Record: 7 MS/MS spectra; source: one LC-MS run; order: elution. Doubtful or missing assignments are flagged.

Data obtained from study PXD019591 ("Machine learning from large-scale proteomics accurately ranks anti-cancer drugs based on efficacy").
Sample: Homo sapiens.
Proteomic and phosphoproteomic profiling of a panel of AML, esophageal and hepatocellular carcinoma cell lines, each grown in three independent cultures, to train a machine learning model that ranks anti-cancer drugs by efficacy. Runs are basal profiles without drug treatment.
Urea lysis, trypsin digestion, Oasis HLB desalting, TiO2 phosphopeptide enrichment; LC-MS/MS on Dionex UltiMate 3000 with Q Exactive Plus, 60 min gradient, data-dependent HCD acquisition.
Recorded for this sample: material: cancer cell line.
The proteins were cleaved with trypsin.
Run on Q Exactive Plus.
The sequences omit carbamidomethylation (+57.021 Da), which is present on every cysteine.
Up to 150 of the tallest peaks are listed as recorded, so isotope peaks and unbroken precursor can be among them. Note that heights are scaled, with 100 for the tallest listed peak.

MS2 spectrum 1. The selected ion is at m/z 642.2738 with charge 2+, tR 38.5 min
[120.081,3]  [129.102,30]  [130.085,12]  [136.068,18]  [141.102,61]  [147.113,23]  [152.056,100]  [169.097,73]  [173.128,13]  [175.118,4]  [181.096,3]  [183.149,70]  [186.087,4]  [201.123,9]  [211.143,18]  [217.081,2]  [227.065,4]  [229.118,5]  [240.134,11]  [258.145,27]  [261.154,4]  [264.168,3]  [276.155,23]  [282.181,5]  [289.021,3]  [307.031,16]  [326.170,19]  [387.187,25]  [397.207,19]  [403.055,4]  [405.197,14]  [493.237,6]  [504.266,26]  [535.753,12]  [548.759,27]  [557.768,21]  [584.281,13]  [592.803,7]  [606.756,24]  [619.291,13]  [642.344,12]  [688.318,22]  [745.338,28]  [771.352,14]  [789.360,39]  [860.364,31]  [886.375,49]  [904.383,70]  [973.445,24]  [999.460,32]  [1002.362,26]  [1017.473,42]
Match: APIDTS[+79.9663]DVEEK
ID confidence: 90%
Alternative assignments: APIDT[+79.9663]SDVEEK (10%)
Formula: C50H83N12O25P | Precursor error: +0.0 ppm | Observed mass: 1282.533 Da
Peak labels (best match): y1-H2O at 129.10, y1-NH3 at 130.09, a2 at 141.10, y1 at 147.11, b2 at 169.10, internal PI-CO at 183.15, internal ID-CO at 201.12, internal PI at 211.14, internal DT at 217.08, internal ID at 229.12, y2-H2O at 258.15, b3-H2O at 264.17, y2 at 276.16, b3 at 282.18, internal PID at 326.17, y3-H2O at 387.19, b4 at 397.21, y3 at 405.20, y4 at 504.27, y10-H3PO4++ at 557.77, y10++ at 606.76, y5 at 619.29, y6-H3PO4 at 688.32, y7-H3PO4 at 789.36, y8-H3PO4 at 904.38, y8 at 1002.36, y9-H3PO4 at 1017.47

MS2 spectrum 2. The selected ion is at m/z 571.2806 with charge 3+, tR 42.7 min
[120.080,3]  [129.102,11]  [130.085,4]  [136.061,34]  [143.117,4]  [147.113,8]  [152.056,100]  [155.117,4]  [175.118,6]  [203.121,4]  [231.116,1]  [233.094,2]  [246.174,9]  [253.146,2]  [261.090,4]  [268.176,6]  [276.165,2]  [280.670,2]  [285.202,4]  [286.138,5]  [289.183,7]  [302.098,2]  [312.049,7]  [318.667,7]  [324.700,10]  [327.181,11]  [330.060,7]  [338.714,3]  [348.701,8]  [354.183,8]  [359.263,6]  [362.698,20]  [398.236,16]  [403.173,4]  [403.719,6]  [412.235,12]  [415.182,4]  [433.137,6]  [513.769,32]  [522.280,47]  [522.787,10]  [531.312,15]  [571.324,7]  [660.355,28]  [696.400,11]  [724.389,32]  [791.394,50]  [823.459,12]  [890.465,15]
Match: KRPAS[+79.9663]MAVMEGDLVK
ID confidence: 99%
Alternative assignments: none
Formula: C69H123N20O24PS2 | Precursor error: +0.1 ppm | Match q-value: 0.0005 | Observed mass: 1710.820 Da
Peak labels: y1-H2O at 129.10, y1-NH3 at 130.09, y1 at 147.11, b2-NH3 at 268.18, b2 at 285.20, internal GDL at 286.14, internal EGD at 302.10, b6-H3PO4++ at 327.18, y3 at 359.26, b7-H3PO4++ at 362.70, b7-NH3++ at 403.17, b8-H3PO4++ at 412.24, internal EGDL at 415.18, internal MEGD at 433.14, y5 at 531.31, y6 at 660.36, b7-H3PO4 at 724.39, y7 at 791.39, b8-H3PO4 at 823.46, y8 at 890.47

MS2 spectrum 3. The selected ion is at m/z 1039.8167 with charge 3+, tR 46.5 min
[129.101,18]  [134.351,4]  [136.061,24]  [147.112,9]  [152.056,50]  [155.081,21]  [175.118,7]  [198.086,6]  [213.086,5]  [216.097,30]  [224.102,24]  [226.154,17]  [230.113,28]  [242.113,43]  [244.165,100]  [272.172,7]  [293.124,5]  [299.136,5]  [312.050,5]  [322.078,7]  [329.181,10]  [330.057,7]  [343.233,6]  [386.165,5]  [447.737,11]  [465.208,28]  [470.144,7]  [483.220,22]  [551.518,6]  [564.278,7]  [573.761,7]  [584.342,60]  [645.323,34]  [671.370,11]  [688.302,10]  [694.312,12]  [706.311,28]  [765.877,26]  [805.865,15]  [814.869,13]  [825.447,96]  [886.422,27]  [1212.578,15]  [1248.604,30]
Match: TNLTSQSSTTNLPGSPGSPGSPGS[+79.9663]PGSPGSVPK
ID confidence: 80%
Alternative assignments: TNLTSQSSTTNLPGSPGSPGS[+79.9663]PGSPGSPGSVPK (10%)
Observed mass: 3116.428 Da
Peak labels (best match): y1-H2O at 129.10, y1 at 147.11, internal PG at 155.08, b2-H2O at 198.09, b2 at 216.10, internal PGS-H2O at 224.10, y2-H2O at 226.15, internal PGS at 242.11, y2 at 244.17, internal GSPG at 299.14, internal PGS[+79.9663] at 322.08, b3 at 329.18, y3 at 343.23, y10-H3PO4++ at 447.74, internal PGSPGS at 483.22, y12++ at 573.76, y6 at 584.34, b6 at 645.32, y7 at 671.37, y15++ at 694.31, y18-H3PO4++ at 765.88, y18-H2O++ at 805.87, y18++ at 814.87, y9 at 825.45, b12 at 1248.60

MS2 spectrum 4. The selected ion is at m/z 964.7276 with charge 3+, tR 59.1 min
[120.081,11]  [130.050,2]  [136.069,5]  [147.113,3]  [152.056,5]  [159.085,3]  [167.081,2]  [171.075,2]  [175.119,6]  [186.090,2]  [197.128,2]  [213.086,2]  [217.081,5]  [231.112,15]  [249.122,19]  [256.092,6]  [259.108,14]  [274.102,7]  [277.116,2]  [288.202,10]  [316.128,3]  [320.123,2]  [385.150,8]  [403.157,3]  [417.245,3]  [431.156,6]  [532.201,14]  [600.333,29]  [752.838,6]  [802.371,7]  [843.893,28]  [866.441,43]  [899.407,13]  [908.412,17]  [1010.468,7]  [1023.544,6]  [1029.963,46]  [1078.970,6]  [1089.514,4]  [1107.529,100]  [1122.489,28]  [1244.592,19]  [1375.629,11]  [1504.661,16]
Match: EFGDTGEGWET[+79.9663]VEMHPAYTEEELR
ID confidence: 99%
Alternative assignments: none
Formula: C122H175N30O48PS | Precursor error: -0.8 ppm | Observed mass: 2891.161 Da
Peak labels: imm. F at 120.08, y1 at 175.12, internal DT at 217.08, a2 at 249.12, internal GDT-H2O at 256.09, b2-H2O at 259.11, internal GDT at 274.10, b2 at 277.12, y2 at 288.20, b3-H2O at 316.13, internal FGD at 320.12, y3 at 417.25, b4-H2O at 431.16, b5-H2O at 532.20, y12++ at 752.84, y13++ at 802.37, y14-H3PO4++ at 843.89, y15-H3PO4++ at 908.41, y8 at 1010.47, y17-H3PO4++ at 1029.96, y9-H2O at 1089.51, y9 at 1107.53, y10 at 1244.59, y11 at 1375.63, y12 at 1504.66

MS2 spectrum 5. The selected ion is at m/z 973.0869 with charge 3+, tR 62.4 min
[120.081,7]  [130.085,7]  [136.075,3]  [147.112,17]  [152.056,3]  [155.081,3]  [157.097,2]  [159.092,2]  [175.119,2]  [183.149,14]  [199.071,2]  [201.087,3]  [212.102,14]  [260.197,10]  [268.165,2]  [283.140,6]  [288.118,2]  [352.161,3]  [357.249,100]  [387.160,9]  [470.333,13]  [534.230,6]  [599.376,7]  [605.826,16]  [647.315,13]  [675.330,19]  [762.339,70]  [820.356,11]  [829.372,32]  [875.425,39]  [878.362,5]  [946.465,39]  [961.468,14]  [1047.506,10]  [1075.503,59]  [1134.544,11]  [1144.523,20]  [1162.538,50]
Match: RDDFLDLAESPNAS[+79.9663]DTECSDEIPLK
ID confidence: 70%
Alternative assignments: RDDFLDLAESPNASDT[+79.9663]ECSDEIPLK (25%)
Observed mass: 2916.239 Da
Peak labels (best match): imm. F at 120.08, y1-NH3 at 130.09, y1 at 147.11, internal AE at 201.09, internal PN at 212.10, y2 at 260.20, internal PNA at 283.14, internal AES at 288.12, y3 at 357.25, b3 at 387.16, y4 at 470.33, b4 at 534.23, y5 at 599.38, b5 at 647.32, b6 at 762.34, y15-H3PO4++ at 829.37, b7 at 875.43, y15++ at 878.36, b8 at 946.47, y8 at 961.47, a9 at 1047.51, b9 at 1075.50, a10 at 1134.54, b10-H2O at 1144.52, b10 at 1162.54

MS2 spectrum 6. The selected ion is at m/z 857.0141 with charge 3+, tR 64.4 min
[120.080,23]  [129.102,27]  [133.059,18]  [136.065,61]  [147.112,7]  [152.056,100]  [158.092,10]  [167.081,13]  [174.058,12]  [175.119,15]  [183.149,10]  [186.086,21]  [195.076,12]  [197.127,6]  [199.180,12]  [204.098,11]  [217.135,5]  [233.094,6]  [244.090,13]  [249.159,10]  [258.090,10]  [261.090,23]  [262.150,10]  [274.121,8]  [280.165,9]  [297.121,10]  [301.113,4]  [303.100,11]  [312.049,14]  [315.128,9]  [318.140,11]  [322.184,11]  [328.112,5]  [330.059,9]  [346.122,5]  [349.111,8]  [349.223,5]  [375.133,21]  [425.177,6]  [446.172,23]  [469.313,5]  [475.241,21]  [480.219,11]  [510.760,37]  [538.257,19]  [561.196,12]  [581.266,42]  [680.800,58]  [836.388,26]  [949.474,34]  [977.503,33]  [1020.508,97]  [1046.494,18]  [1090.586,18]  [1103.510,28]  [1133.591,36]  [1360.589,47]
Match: [+42.0106]-METDES[+79.9663]PSPLPCGPAGEAVMESR
ID confidence: 50%
Alternative assignments: [+42.0106]-METDESPS[+79.9663]PLPCGPAGEAVMESR (35%)
Observed mass: 2568.020 Da
Peak labels (best match): y1-NH3 at 158.09, b1 at 174.06, y1 at 175.12, y2 at 262.15, b2 at 303.10, y13++ at 680.80, y10 at 1046.49, y11 at 1103.51, y13 at 1360.59

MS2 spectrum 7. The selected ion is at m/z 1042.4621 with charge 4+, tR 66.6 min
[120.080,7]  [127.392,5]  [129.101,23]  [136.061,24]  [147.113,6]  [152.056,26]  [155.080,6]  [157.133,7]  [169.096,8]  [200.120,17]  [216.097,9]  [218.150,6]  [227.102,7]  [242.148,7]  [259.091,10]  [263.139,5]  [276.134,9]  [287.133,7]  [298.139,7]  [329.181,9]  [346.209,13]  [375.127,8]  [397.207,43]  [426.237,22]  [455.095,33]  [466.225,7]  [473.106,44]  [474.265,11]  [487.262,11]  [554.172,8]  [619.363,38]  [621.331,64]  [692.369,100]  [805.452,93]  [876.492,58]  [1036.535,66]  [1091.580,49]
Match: KAPEPEEEIEEVEES[+79.9663]EDEGEDPALDSLSQAIAFQQAK
ID confidence: 50%
Alternative assignments: KAPEPEEEIEEVEESEDEGEDPALDS[+79.9663]LSQAIAFQQAK (40%)
Observed mass: 4165.819 Da
Peak labels (best match): imm. F at 120.08, y1-H2O at 129.10, y1 at 147.11, internal AP at 169.10, internal SQ at 216.10, y2 at 218.15, internal PE at 227.10, internal EE at 259.09, internal FQ at 276.13, internal SQA at 287.13, internal APE at 298.14, y3-NH3 at 329.18, y3 at 346.21, internal DPAL at 397.21, b4 at 426.24, y4 at 474.27, y5 at 621.33, y6 at 692.37, y7 at 805.45, y8 at 876.49, y10 at 1091.58